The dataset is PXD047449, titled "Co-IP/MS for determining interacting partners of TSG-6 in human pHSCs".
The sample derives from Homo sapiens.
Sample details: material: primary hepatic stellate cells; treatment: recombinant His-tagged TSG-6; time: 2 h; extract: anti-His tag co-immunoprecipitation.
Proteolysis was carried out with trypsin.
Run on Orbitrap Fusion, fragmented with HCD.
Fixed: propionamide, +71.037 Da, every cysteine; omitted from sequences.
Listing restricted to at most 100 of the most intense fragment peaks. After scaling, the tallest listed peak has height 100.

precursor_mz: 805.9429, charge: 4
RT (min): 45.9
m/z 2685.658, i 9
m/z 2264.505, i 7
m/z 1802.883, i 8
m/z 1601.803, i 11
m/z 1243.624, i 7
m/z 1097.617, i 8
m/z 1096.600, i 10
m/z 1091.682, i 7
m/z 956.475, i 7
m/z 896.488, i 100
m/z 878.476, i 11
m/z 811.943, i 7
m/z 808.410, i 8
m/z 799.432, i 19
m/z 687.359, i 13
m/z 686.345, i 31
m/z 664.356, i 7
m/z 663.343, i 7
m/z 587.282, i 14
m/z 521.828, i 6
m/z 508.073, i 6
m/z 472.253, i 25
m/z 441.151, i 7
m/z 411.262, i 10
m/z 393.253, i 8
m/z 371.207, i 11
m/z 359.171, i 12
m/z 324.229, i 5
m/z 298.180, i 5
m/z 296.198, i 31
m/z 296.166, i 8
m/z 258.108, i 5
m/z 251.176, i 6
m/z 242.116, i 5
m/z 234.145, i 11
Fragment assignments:
- y2 +SK, 234.145
- y3 +H, 371.207
- y4 +T, 472.253
- y5 +D, 587.282
- y6 +V, 686.345
- y7 +L, 799.432
- y8 +P, 896.488
- y10 +SL, 1096.600
- b4, 411.262
- y8-H2O, 878.476
- b3-H2O, 296.198
- b4-H2O, 393.253
- internal-LPL, 324.229
- internal-PNF, 359.171
- internal-PLVDTH, 663.343
Peptide matches:
* ISLPLPNFSSLNLRETNLDSLPLVDTHSK - fairly high, 90%
Mass error: +8.9 ppm; Bond coverage: 9 of 28; Precursor neutral mass: 3219.742 Da